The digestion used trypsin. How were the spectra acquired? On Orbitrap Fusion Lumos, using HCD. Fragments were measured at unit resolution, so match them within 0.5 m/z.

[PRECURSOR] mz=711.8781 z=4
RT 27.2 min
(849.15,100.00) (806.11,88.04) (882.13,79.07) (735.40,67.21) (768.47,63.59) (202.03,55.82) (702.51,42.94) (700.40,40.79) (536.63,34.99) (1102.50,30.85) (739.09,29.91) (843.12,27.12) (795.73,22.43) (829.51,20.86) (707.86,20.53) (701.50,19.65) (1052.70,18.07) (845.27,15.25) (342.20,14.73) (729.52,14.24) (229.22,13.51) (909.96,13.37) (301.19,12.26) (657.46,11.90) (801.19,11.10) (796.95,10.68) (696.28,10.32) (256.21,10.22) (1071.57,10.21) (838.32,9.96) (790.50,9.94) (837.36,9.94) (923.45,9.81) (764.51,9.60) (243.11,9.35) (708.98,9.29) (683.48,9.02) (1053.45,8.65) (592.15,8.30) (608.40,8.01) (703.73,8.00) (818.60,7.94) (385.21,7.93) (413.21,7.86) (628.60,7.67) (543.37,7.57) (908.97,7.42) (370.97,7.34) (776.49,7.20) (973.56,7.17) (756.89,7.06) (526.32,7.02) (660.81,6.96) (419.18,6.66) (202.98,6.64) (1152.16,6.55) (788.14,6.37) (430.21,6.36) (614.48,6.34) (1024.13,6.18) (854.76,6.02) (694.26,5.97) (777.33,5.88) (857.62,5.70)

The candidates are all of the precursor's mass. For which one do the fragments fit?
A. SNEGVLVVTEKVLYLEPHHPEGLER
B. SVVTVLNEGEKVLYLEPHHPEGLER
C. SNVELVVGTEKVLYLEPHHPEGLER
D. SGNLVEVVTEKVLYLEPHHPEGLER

The peptide is SNVELVVGTEKVLYLEPHHPEGLER (C). b and y ion matches: 17 for A, 12 for B, 26 for C and 14 for D.

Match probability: 0.99
Annotated peaks: 202.03 (b2); 301.19 (b3); 413.21 (b4-NH3); 419.18 (y7^2); 430.21 (b4); 526.32 (b5-NH3); 536.63 (y9^2); 543.37 (b5); 628.60 (b12^2); 657.46 (y11^2); 683.48 (y6-NH3 or y17^3); 700.40 (y6); 701.50 (y6 iso1); 702.51 (y18^3); 735.40 (y19^3); 739.09 (y12^2); 768.47 (y20^3); 795.73 (y13^2); 806.11 (y21^3); 837.36 (y7); 845.27 (y14^2); 849.15 (y22^3); 882.13 (y23^3); 908.97 (y15^2); 973.56 (y16^2); 1024.13 (y17^2); 1052.70 (y18^2); 1071.57 (y9); 1102.50 (y19^2)